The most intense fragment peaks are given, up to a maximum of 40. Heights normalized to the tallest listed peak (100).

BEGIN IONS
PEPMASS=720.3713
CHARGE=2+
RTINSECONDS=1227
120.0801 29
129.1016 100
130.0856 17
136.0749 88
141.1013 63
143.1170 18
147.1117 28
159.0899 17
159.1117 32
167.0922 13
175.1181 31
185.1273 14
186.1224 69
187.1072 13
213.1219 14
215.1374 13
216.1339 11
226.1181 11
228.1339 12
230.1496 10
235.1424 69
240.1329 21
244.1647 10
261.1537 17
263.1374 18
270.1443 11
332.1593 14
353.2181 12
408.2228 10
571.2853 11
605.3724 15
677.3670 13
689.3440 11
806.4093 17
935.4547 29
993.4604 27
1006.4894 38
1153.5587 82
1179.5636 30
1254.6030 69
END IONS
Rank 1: [Carbamidomethyl]-KTFAEEVNAAFR (low); or K[Carbamidomethyl]TFAEEVNAAFR (very low)
Neutral mass: 1438.728 Da
Peak assignments (top candidate): immonium F (120.08) | y1+ (175.12) | b1+ (186.12) | b2-NH3+ (270.14) | y6+ (677.37) | y7+ (806.41) | y8+ (935.45) | y9+ (1006.49) | y10+ (1153.56) | y11+ (1254.60)

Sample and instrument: Species: Arabidopsis thaliana. Conditions of this sample: material: anthers; time: flower stage 12-15; extract: immunoprecipitate. Proteolysis: trypsin. For these measurements the instrument was LTQ and fragmentation was done by HCD.